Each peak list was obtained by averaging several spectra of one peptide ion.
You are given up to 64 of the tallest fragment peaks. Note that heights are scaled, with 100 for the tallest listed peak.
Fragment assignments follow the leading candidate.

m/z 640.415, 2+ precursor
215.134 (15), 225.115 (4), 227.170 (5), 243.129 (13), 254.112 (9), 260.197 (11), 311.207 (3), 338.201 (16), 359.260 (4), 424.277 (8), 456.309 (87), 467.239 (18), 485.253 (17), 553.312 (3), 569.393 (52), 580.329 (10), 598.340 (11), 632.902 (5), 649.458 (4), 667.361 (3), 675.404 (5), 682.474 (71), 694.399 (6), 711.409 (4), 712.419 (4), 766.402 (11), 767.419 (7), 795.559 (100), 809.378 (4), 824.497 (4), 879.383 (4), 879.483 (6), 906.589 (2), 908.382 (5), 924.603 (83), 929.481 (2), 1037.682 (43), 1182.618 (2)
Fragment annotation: 260.197 is y2 +LK | 359.260 is y3 +V | 456.309 is y4 +P | 569.393 is y5 +L | 682.474 is y6 +L | 795.559 is y7 +L | 924.603 is y8 +E | 1037.682 is y9 +L | 243.129 is b2 +EL | 485.253 is b4 +LE | 598.340 is b5 +L | 711.409 is b6 +L | 824.497 is b7 +L | 906.589 is y8-18 | 225.115 is b2-18 | 338.201 is b3-18 | 467.239 is b4-18 | 580.329 is b5-18 | 215.134 is a2 | 227.170 is int. LL
Call: ELLELLLPVLK
ID confidence: very strong
Molecular formula: C62H110N12O16

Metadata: The sample material stems from Zea mays. Fragmentation was carried out by CID.